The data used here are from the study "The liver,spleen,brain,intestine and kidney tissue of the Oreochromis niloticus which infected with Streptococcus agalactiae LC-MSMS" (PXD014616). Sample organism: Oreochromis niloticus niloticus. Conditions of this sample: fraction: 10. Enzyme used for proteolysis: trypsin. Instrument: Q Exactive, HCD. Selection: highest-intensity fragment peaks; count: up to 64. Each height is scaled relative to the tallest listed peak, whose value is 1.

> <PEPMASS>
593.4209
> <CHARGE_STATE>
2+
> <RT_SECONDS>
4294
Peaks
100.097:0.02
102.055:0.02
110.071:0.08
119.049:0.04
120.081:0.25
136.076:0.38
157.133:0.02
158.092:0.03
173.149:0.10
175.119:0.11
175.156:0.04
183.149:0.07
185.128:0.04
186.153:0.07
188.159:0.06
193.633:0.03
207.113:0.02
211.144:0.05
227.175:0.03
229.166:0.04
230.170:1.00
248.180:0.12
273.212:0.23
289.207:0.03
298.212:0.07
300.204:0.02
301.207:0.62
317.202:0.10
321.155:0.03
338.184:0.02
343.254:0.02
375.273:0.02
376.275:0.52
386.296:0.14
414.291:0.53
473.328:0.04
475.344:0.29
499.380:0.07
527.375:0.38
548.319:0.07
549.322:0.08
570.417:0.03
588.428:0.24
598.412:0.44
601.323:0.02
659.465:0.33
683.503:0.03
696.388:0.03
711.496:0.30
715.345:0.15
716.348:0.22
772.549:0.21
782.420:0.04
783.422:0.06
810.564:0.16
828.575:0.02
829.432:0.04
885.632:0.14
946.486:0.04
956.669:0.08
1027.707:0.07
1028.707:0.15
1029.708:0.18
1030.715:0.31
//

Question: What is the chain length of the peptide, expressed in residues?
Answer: It contains 7 residues.

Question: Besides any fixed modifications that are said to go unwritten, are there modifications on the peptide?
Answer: Yes, it has a TMT 6/10/11-plex tag on the N-terminus and a TMT 6/10/11-plex tag on K7.

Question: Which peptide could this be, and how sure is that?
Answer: (tmt)-ALLALVK(tmt), 0.99

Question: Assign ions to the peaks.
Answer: {"internal LA-28": 157.133, "internal LA": 185.128, "internal LL": 227.175, "whole tag": 230.170, "a1": 273.212, "internal LLA": 298.212, "b1": 301.207, "y1": 376.275, "a2": 386.296, "b2": 414.291, "y2": 475.344, "a3": 499.380, "b3": 527.375, "y3-18": 570.417, "y3": 588.428, "b4": 598.412, "y4": 659.465, "a5": 683.503, "b5": 711.496, "y5": 772.549, "b6": 810.564, "y6": 885.632}

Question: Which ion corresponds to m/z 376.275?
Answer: The ion y1 accounts for m/z 376.275: the last residue (K), charge 1+.

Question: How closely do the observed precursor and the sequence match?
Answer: Error +0.9 ppm vs. calculated m/z 593.4204.

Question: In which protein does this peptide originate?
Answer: Complement C3 (LOC100700974, A0A669DMD7), residues 1219 to 1225 (shared; other genes: 3).